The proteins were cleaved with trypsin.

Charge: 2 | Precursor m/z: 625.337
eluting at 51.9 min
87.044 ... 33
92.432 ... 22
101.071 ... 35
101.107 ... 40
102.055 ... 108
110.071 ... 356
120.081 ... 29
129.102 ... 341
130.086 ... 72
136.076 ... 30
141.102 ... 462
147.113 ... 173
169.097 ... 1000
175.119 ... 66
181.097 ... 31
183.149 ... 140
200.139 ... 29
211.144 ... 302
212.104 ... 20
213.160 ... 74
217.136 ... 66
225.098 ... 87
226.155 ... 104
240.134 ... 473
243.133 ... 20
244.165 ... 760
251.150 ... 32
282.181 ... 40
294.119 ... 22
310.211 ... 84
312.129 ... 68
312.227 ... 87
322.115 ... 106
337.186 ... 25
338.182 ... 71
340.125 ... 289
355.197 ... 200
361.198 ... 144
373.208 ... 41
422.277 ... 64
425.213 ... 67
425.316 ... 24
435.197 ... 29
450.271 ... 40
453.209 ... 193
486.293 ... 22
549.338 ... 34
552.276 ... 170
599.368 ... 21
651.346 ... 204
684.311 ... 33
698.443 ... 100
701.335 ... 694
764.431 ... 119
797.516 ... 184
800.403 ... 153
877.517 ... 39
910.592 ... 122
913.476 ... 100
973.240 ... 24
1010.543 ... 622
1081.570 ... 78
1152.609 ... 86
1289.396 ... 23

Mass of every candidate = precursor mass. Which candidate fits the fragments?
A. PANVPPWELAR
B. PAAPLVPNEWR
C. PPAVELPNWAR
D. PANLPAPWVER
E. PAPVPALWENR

PAAPLVPNEWR, option B. Matched b and y fragment ions: 4 for A, 12 for B, 2 for C, 4 for D and 4 for E.

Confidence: very strong, 99%
Marked peaks:
  102.055 Imm-E
  141.102 a2
  169.097 b2
  175.119 y1
  183.149 internal-PL-CO
  211.144 internal-PL
  212.104 internal-PN
  213.160 internal-LV
  240.134 b3
  282.181 internal-APL
  310.211 internal-PLV
  337.186 b4
  361.198 y2
  422.277 a5
  450.271 b5
  549.338 b6
  684.311 y5-NH3
  701.335 y5
  800.403 y6
  1010.543 y8
  1081.570 y9
  1152.609 y10